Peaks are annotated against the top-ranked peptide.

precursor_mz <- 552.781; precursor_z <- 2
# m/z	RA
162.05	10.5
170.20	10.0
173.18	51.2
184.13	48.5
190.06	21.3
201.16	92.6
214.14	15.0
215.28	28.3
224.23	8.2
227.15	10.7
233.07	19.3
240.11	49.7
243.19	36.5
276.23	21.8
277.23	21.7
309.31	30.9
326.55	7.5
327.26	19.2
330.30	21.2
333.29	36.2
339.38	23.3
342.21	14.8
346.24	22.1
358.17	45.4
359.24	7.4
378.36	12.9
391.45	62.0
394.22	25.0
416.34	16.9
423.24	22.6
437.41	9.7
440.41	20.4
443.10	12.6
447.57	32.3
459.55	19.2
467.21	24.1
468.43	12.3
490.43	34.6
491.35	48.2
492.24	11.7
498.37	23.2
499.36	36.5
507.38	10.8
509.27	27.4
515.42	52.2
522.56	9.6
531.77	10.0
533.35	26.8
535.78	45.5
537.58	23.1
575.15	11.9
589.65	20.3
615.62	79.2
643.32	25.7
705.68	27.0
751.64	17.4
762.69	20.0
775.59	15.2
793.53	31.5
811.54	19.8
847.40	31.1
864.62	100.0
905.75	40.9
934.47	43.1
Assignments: a2 (173.18) | b2 (201.16) | y2 (276.23) | b3 (330.30) | y3 (391.45) | b4 (459.55) | y4 (490.43) | b5-H2O (498.37) | y5 (589.65) | b6 (615.62) | y7 (775.59) | b8-H2O (811.54)
Hits:
#1 SLEEGVVDTR: confident
Modifications: none
Bonds covered: 7 of 9
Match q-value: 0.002
Neutral mass: 1103.547 Da

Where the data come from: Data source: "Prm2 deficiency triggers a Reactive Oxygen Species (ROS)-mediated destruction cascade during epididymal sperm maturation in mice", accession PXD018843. Source species: Mus musculus. The proteins were cleaved with trypsin. Mass spectrometer: LTQ Orbitrap Elite. Fragmentation method: CID. MS2 resolution: low (0.5 m/z tolerance).